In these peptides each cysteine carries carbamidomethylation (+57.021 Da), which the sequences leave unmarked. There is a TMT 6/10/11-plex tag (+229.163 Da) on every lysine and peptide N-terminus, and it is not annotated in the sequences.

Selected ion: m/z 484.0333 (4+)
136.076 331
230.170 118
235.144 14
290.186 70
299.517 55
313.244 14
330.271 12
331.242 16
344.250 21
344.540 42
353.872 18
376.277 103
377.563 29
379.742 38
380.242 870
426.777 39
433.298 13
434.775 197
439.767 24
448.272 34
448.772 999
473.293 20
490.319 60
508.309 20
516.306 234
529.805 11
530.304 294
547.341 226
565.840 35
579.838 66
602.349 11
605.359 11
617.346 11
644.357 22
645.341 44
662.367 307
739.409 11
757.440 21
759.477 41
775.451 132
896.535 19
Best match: KGDHYVLN[Deamidated]GNK
Posterior probability: 0.99
Elemental formula: C78[13C]12H144N19[15N]3O24 | Calculated monoisotopic mass: 1932.1037 Da | Error: +0.2 ppm | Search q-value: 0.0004 | From protein: Isovaleryl-CoA dehydrogenase, mitochondrial (Ivd, Q9JHI5) | Protein positions: 184-194
Annotated peaks: 136.076 -> imm(Y), 230.170 -> tag ion, 299.517 -> b4^3, 353.872 -> b5^3, 376.277 -> y1, 380.242 -> b3^2, 439.767 -> b4-H2O^2, 448.772 -> b4^2, 473.293 -> y2-NH3, 490.319 -> y2, 530.304 -> b5^2, 547.341 -> y3, 579.838 -> b6^2, 644.357 -> y4-H2O, 645.341 -> y9^2, 662.367 -> y4, 759.477 -> b3, 775.451 -> y5, 896.535 -> b4

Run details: This one is from Mus musculus. Proteolytic enzyme: trypsin. Data were collected with HCD fragmentation on Orbitrap Fusion Lumos.